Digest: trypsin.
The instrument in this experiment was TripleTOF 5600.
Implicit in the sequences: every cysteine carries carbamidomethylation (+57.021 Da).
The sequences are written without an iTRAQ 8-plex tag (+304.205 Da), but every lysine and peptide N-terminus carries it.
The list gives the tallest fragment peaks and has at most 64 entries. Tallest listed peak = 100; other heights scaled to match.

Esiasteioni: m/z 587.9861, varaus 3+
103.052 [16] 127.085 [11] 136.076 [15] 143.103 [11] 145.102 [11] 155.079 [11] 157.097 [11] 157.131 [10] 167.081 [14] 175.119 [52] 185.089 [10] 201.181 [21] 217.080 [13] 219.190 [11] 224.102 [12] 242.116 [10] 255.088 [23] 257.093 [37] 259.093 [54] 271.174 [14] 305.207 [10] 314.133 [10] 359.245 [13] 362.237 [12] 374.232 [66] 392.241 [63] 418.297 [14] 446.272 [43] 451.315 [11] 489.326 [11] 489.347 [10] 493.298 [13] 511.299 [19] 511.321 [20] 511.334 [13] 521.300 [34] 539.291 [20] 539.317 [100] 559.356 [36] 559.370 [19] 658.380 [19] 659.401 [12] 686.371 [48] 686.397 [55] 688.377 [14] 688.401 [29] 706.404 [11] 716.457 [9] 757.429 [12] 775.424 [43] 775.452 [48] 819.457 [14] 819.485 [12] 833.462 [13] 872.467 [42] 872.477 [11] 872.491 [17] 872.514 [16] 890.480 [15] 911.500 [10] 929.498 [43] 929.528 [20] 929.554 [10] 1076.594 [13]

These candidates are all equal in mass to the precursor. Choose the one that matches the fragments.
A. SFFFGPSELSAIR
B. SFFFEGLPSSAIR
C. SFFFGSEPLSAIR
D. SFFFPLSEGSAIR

A, which is SFFFGPSELSAIR.

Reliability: 0.99
Ions assigned:
175.12 → y1
359.25 → y3
446.27 → y4
559.36 → y5
688.40 → y6
775.42 → y7
872.48 → y8
929.50 → y9
1076.59 → y10
392.24 → b1
539.32 → b2
686.37 → b3
833.46 → b4
890.48 → b5
271.17 → y2-NH3
757.43 → y7-H2O
911.50 → y9-H2O
521.30 → b2-H2O
872.47 → b5-H2O
511.32 → a2
658.38 → a3
217.08 → internal SE
314.13 → internal PSE